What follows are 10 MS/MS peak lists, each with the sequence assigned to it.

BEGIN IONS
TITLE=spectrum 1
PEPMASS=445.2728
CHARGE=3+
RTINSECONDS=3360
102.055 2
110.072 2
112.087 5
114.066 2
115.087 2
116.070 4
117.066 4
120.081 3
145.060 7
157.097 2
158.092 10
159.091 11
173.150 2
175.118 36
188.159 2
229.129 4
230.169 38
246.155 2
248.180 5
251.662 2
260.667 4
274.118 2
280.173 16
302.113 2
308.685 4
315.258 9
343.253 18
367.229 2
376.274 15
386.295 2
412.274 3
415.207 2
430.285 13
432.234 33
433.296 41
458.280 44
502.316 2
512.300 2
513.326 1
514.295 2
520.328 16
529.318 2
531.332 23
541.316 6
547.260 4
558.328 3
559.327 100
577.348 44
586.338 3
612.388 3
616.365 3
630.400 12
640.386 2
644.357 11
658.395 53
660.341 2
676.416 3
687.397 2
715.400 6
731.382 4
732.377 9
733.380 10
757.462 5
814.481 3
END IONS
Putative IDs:
* (+229.16)-LSEVVGSGK(+229.16), 0.99
Calculated mass: 1332.8019 Da
Protein: Lipoamide acyltransferase component of branched-chain alpha-keto acid dehydrogenase complex, mitochondrial (Dbt, P53395)
Organism: Mus musculus
Measured neutral mass: 1332.797 Da
Peak assignments: 102.055 imm E | 117.066 GS-CO internal | 145.060 GS internal | 157.097 VG internal | 230.169 whole tag | 251.662 y(3)-H2O^2+ | 260.667 y(3)^2+ | 280.173 y(4)-H2O^2+ | 315.258 a(1) | 343.253 b(1) | 376.274 y(1) | 412.274 b(2)-H2O | 430.285 b(2) | 433.296 y(2) | 502.316 y(3)-H2O | 520.328 y(3) | 531.332 a(3) | 541.316 b(3)-H2O | 559.327 b(3) | 577.348 y(4) | 630.400 a(4) | 640.386 b(4)-H2O | 658.395 b(4) | 676.416 y(5) | 757.462 b(5) | 814.481 b(6)

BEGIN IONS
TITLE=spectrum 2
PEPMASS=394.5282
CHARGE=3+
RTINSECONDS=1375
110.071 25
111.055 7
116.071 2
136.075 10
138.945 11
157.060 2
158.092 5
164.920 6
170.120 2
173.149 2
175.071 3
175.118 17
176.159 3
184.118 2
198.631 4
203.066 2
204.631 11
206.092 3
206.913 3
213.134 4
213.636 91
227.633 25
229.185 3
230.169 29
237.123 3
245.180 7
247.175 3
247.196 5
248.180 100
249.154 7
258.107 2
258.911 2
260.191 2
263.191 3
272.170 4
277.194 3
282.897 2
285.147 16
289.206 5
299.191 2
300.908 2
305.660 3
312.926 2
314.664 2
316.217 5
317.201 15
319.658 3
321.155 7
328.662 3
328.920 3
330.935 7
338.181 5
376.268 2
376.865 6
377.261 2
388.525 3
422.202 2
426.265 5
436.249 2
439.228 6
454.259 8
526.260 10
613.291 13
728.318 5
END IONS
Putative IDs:
* (+229.16)-SHDSSTYR, 0.99
Calculated mass: 1180.5676 Da
Protein: THO complex subunit 2 (Thoc2, B1AZI6)
Organism: Mus musculus
Measured neutral mass: 1180.563 Da
Peak assignments: 110.071 imm H | 136.075 imm Y | 158.092 y(1)-NH3 | 175.118 y(1) | 227.633 b(2)^2+ | 230.169 whole tag | 285.147 b(3)^2+ | 289.206 a(1) | 317.201 b(1) | 319.658 b(4)-H2O^2+ | 321.155 y(2)-NH3 | 328.662 b(4)^2+ | 338.181 y(2) | 388.525 precursor-H2O^3+ | 422.202 y(3)-NH3 | 426.265 a(2) | 436.249 b(2)-H2O | 439.228 y(3) | 454.259 b(2) | 526.260 y(4) | 613.291 y(5) | 728.318 y(6)

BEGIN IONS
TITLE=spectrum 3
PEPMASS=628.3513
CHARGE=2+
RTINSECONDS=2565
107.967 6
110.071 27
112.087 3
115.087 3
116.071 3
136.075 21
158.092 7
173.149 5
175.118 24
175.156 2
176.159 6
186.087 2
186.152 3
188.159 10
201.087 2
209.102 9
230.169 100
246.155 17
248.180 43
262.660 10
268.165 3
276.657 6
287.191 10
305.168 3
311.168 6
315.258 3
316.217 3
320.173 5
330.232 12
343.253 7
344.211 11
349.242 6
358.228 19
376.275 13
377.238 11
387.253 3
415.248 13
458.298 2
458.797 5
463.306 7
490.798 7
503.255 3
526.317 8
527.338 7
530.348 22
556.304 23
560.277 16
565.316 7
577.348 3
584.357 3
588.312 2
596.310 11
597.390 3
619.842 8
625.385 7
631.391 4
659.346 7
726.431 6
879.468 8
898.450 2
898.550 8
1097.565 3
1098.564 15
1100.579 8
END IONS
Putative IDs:
* (+229.16)-FSTNNSK(+229.16), 0.90
Calculated mass: 1254.6974 Da
Protein: 5'-nucleotidase domain-containing protein 1 (Nt5dc1, Q8C5P5)
Organism: Mus musculus
Measured neutral mass: 1254.688 Da
Peak assignments: 230.169 whole tag | 349.242 a(1) | 376.275 y(1) | 377.238 b(1) | 463.306 y(2) | 565.316 b(3) | 577.348 y(3) | 619.842 precursor-NH3^2+ | 879.468 y(6)

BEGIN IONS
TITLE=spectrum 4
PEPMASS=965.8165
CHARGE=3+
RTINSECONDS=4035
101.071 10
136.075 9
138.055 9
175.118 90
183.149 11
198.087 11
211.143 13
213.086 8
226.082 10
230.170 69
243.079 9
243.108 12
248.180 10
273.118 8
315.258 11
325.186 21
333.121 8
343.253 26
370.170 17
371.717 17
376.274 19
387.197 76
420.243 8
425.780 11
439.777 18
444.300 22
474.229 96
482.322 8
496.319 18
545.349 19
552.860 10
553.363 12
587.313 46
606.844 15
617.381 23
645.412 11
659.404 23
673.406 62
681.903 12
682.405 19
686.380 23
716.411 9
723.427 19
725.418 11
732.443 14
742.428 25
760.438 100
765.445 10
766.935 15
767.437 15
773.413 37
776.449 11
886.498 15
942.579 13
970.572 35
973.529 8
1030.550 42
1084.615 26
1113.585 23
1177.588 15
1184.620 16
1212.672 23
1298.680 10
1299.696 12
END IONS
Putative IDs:
* (+229.16)-ITTQSPLNQSSM(+15.99)NAM(+15.99)GSLSVLSPDR, 0.99
Calculated mass: 2894.4317 Da
Protein: Stalled ribosome sensor GCN1 (Gcn1, E9PVA8)
Organism: Mus musculus
Measured neutral mass: 2894.428 Da
Peak assignments: 101.071 imm Q | 175.118 y(1) | 183.149 PL-CO internal | 211.143 PL internal | 213.086 PD internal | 230.170 whole tag | 243.108 NQ internal | 273.118 y(2)-NH3 | 315.258 a(1) | 325.186 PLN internal | 333.121 M(+15.99)NA internal | 343.253 b(1) | 370.170 y(3)-NH3 | 387.197 y(3) | 444.300 b(2) | 474.229 y(4) | 545.349 b(3) | 587.313 y(5) | 645.412 a(4) | 673.406 b(4) | 686.380 y(6) | 732.443 a(5) | 742.428 b(5)-H2O | 760.438 b(5) | 773.413 y(7) | 886.498 y(8) | 942.579 a(7) | 970.572 b(7) | 973.529 y(9) | 1030.550 y(10) | 1084.615 b(8) | 1113.585 y(11)-CH4SO | 1177.588 y(11) | 1184.620 y(12)-CH4SO | 1212.672 b(9) | 1299.696 b(10)

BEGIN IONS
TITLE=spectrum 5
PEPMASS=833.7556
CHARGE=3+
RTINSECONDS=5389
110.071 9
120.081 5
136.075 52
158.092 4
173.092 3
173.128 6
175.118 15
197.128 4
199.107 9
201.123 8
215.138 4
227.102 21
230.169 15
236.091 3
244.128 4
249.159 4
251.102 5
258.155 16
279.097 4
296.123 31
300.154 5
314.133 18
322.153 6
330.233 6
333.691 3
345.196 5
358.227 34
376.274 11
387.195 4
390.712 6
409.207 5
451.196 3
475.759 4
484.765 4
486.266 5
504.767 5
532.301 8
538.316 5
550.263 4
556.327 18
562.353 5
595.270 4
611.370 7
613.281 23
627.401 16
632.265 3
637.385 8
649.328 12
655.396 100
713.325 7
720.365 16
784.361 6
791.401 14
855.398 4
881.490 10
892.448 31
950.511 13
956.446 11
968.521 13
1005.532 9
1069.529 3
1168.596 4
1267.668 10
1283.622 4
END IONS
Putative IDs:
* (+229.16)-QPTVPESLADYITAAYVEM(+15.99)R, 0.99
Calculated mass: 2498.2566 Da
Protein: DNA replication licensing factor MCM7 (Mcm7, Q61881)
Organism: Mus musculus
Measured neutral mass: 2498.245 Da
Peak assignments: 136.075 imm Y | 158.092 y(1)-NH3 | 173.092 TA internal | 173.128 TV-CO internal | 175.118 y(1) | 197.128 VP internal | 199.107 PT internal | 201.123 TV internal | 215.138 IT internal | 227.102 PE internal | 230.169 whole tag | 244.128 TAA internal | 251.102 DY-CO internal | 258.155 y(2)-CH4SO | 279.097 DY internal | 296.123 PES-H2O internal | 300.154 LAD internal | 314.133 PES internal | 322.153 y(2) | 330.233 a(1) | 358.227 b(1) | 387.195 y(3)-CH4SO | 451.196 y(3) | 486.266 y(4)-CH4SO | 538.316 b(3)-H2O | 550.263 y(4) | 556.327 b(3) | 613.281 PESLAD internal | 627.401 a(4) | 637.385 b(4)-H2O | 649.328 y(5)-CH4SO | 655.396 b(4) | 713.325 y(5) | 720.365 y(6)-CH4SO | 784.361 y(6) | 791.401 y(7)-CH4SO | 855.398 y(7) | 881.490 b(6) | 892.448 y(8)-CH4SO | 950.511 b(7)-H2O | 956.446 y(8) | 968.521 b(7) | 1005.532 y(9)-CH4SO | 1069.529 y(9) | 1168.596 y(10)-CH4SO | 1267.668 b(10) | 1283.622 y(11)-CH4SO

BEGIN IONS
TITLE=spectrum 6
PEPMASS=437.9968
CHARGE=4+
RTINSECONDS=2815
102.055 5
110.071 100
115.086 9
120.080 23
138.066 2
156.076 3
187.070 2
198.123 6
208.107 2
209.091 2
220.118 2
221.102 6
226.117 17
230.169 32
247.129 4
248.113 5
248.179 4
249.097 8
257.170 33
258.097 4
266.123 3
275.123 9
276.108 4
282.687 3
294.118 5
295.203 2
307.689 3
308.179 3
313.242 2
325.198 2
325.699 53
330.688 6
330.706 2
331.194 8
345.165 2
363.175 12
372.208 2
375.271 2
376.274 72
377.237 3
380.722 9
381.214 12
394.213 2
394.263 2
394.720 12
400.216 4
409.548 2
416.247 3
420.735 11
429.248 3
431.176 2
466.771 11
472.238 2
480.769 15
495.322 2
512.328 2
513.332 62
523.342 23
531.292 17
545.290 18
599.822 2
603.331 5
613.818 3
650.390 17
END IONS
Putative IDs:
* (+229.16)-LWMGPQFHFK(+229.16), 0.90
Calculated mass: 1747.9638 Da
Protein: BCAS3 microtubule associated cell migration factor (Bcas3, Q8CCN5)
Organism: Mus musculus
Measured neutral mass: 1747.958 Da
Peak assignments: 110.071 imm H | 120.080 imm F | 230.169 whole tag | 330.706 y(3)^2+ | 376.274 y(1) | 523.342 y(2) | 613.818 b(8)^2+

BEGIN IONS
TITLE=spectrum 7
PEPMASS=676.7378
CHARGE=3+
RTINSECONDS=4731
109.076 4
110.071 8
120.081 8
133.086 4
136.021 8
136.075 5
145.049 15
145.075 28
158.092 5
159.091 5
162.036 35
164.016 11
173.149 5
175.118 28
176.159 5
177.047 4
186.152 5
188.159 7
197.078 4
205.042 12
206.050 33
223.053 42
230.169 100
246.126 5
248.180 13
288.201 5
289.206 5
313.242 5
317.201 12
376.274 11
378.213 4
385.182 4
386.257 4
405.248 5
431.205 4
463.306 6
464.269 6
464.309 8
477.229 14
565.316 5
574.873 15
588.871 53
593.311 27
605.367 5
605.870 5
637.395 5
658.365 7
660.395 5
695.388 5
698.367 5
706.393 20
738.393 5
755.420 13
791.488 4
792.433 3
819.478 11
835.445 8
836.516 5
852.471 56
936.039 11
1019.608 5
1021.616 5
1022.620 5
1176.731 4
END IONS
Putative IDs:
* (+229.16)-SFELLK(+229.16)PPPIC(+57.02)LR, 0.99
Calculated mass: 2027.2007 Da
Protein: Zinc finger protein Aiolos (Ikzf3, O08900)
Organism: Mus musculus
Measured neutral mass: 2027.192 Da
Peak assignments: 120.081 imm F | 158.092 y(1)-NH3 | 175.118 y(1) | 230.169 whole tag | 288.201 y(2) | 289.206 a(1) | 317.201 b(1) | 378.213 y(6)^2+ | 405.248 PPPI internal | 431.205 y(3)-NH3 | 464.269 b(2) | 565.316 a(3) | 588.871 b(6)^2+ | 593.311 b(3) | 605.367 y(8)^2+ | 605.870 y(8)^2+ isotope | 637.395 b(7)^2+ | 658.365 y(5) | 706.393 b(4) | 738.393 y(6)-NH3 | 755.420 y(6) | 819.478 b(5) | 835.445 y(7)-NH3 | 852.471 y(7) | 1176.731 b(6)

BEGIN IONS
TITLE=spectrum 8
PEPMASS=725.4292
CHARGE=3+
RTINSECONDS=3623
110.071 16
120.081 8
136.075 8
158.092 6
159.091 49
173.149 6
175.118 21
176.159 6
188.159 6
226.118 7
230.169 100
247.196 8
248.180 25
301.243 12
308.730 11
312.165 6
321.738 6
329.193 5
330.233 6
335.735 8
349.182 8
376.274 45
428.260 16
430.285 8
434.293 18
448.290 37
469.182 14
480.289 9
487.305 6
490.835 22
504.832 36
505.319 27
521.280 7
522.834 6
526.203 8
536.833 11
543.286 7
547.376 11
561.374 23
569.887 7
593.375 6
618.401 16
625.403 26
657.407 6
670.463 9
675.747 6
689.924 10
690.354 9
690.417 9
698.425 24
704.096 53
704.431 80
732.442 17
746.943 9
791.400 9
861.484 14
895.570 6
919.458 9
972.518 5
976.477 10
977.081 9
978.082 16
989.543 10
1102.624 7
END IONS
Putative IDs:
* (+229.16)-M(+15.99)K(+229.16)PQLLQENLEK(+229.16), 0.99
Calculated mass: 2173.2749 Da
Protein: Dedicator of cytokinesis protein 2 (Dock2, Q8C3J5)
Organism: Mus musculus
Measured neutral mass: 2173.266 Da
Peak assignments: 230.169 whole tag | 376.274 y(1) | 480.289 b(4)^2+ | 487.305 y(2)-H2O | 505.319 y(2) | 536.833 b(5)^2+ | 593.375 b(6)^2+ | 618.401 y(3) | 657.407 b(7)^2+ | 670.463 b(2)-CH4SO | 704.096 precursor-CH4SO^3+ | 704.431 precursor-CH4SO^3+ isotope | 732.442 y(4) | 861.484 y(5) | 895.570 b(4)-CH4SO | 972.518 y(6)-NH3 | 989.543 y(6) | 1102.624 y(7)

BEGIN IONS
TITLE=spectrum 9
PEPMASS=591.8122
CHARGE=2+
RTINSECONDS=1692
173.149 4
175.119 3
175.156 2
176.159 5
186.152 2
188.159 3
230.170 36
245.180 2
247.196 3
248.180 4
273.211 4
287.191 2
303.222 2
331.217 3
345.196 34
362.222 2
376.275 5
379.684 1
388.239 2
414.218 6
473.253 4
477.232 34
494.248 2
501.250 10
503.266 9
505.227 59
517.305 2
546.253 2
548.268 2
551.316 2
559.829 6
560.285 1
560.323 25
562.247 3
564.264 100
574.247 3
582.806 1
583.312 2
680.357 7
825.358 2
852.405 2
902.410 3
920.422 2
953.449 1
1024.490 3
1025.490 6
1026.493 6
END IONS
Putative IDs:
* (+229.16)-TGDGSC(+57.02)K(+229.16), 0.90
Calculated mass: 1181.6116 Da
Protein: Stearoyl-CoA desaturase 2 (Scd2, P13011)
Organism: Mus musculus
Measured neutral mass: 1181.610 Da
Peak assignments: 230.170 whole tag | 303.222 a(1) | 331.217 b(1) | 376.275 y(1) | 388.239 b(2) | 503.266 b(3) | 560.285 b(4) | 582.806 precursor-H2O^2+ | 680.357 y(4) | 852.405 y(6)

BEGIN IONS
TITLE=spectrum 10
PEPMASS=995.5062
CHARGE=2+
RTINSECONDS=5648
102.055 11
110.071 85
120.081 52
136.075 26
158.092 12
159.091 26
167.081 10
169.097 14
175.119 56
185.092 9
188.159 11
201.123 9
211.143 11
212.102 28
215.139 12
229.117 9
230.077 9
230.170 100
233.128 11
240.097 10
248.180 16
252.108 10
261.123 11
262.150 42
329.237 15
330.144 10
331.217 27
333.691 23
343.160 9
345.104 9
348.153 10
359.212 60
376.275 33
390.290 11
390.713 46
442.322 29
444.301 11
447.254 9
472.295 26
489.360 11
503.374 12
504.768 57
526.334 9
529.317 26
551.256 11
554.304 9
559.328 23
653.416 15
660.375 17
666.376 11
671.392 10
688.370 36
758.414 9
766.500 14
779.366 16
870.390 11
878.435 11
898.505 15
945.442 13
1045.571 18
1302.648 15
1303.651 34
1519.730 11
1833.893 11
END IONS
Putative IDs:
* (+229.16)-ELSEPLFPYSFFER, 0.99
Calculated mass: 1989.0087 Da
Protein: Rho GTPase-activating protein 15 (Arhgap15, Q811M1)
Organism: Mus musculus
Measured neutral mass: 1988.998 Da
Peak assignments: 102.055 imm E | 120.081 imm F | 136.075 imm Y | 158.092 y(1)-NH3 | 175.119 y(1) | 230.170 whole tag | 330.144 PYS-H2O internal | 331.217 a(1) | 348.153 PYS internal | 359.212 b(1) | 444.301 a(2) | 472.295 b(2) | 559.328 b(3) | 660.375 a(4) | 688.370 b(4) | 898.505 b(6) | 945.442 y(7) | 1045.571 b(7) | 1302.648 y(10)

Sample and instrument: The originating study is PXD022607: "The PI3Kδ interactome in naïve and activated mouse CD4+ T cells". Source organism: Mus musculus. Recorded for this sample: material: CD4+ T cell blasts; extract: streptavidin affinity purification; mixed: p110δ-AviTag vs control pull-down, unstimulated vs TCR-stimulated. The digest was prepared with trypsin. Note that the data were acquired on Q Exactive Plus with HCD fragmentation.